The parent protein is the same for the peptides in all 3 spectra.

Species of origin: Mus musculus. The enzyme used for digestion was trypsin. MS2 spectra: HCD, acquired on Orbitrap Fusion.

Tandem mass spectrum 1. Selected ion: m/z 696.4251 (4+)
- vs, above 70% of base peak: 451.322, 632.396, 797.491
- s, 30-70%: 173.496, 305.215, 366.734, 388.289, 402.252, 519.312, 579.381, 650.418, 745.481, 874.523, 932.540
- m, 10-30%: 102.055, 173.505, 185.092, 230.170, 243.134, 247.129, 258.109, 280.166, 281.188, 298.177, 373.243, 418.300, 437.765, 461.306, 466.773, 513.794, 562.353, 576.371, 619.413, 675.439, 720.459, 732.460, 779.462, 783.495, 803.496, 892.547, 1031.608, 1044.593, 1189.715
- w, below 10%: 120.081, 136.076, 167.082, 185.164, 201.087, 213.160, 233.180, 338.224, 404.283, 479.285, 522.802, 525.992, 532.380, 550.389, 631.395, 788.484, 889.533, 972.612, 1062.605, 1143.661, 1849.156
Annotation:
y1 +K[+304.2071]	451.32
y2 +Q	579.38
y3 +A	650.42
y4 +E	779.46
y5 +L	892.55
y8 +PSI	1189.72
b1 +[+304.2071]-V	404.28
b2 +D	519.31
b3 +I	632.40
b4 +I	745.48
b5 +E	874.52
b7 +TS	1062.61
b9(2+) +VK[+304.2071]	797.49
b11(2+) +PS	889.53
y2-NH3	562.35
b7-H2O	1044.59
b8-H2O	1143.66
b9-H2O(2+)	788.48
PS-H2O internal	167.08
PS internal	185.09
EA internal	201.09
IE internal	243.13
PSI-H2O internal	280.17
PSI internal	298.18
VK[+304.2071] internal	532.38
SVK[+304.2071] internal	619.41
TSVK[+304.2071] internal	720.46
imm(E)	102.06
whole tag	305.22
Candidate: [+304.2071]-VDIIETSVK[+304.2071]PSILEAQK[+304.2071] (confidence 0.99)

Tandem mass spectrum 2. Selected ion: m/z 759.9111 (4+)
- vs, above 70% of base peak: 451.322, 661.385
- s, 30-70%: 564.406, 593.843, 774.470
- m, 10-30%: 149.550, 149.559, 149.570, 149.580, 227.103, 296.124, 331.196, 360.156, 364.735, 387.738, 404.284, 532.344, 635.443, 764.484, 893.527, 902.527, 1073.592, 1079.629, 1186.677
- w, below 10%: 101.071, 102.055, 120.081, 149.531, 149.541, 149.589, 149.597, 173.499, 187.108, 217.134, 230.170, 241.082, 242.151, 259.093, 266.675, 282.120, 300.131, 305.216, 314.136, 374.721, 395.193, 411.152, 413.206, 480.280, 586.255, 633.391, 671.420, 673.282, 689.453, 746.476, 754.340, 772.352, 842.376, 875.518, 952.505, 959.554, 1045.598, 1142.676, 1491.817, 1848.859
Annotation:
y1 +K[+304.2071]	451.32
y2 +L	564.41
y3 +A	635.44
y4 +E	764.48
y5 +E	893.53
y7 +SV	1079.63
y11	1491.82
b1 +[+304.2071]-V	404.28
b2 +Q	532.34
b3 +E	661.39
b4 +L	774.47
b5 +Q	902.53
b6 +G	959.55
b7 +N	1073.59
b8 +L	1186.68
y4-H2O	746.48
y5-H2O	875.52
a3	633.39
a7	1045.60
SV internal	187.11
PE internal	227.10
EE-H2O internal	241.08
LQ internal	242.15
EE internal	259.09
PES-H2O internal	296.12
QGN internal	300.13
PES internal	314.14
PFD internal	360.16
PESV internal	413.21
PFDPE internal	586.26
PFDPES internal	673.28
imm(Q)	101.07
imm(E)	102.06
imm(F)	120.08
whole tag	305.22
Candidate: [+304.2071]-VQELQGNLPFDPESVSVEEALK[+304.2071] (confidence 0.90)

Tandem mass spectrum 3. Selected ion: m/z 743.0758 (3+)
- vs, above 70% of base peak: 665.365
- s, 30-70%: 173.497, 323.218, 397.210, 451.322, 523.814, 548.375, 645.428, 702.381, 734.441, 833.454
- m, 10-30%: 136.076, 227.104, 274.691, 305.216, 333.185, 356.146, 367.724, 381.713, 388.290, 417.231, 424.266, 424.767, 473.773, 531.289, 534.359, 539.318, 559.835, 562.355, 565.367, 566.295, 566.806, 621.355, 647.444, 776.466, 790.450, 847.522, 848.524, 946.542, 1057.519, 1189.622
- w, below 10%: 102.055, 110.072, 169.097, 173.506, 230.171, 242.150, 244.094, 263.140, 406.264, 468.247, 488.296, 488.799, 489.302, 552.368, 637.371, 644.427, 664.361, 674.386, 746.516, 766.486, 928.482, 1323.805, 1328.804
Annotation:
y1 +K[+304.2071]	451.32
y2 +P	548.38
y2(2+)	274.69
y3 +P	645.43
y3(2+)	323.22
y4 +M	776.47
b1 +[+304.2071]-T	406.26
b2 +C[+57.0215]	566.30
b3 +V	665.37
b5 +PA	833.45
b6 +L	946.54
b9 +DAG	1189.62
a3	637.37
DAG internal	244.09
PALD internal	397.21
PALDA internal	468.25
imm(Y)	136.08
whole tag	305.22
Candidate: [+304.2071]-TC[+57.0215]VPALDAGVYMPPK[+304.2071] (confidence 0.99)

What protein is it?
Elongator complex protein 1 (Elp1, Q7TT37).

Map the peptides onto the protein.
VQELQGNLPFDPESVSVEEALK (859-880), VDIIETSVKPSILEAQK (1103-1119), TCVPALDAGVYMPPK (1306-1320).

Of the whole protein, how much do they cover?
Sequence coverage: 54/1333 residues, 4%.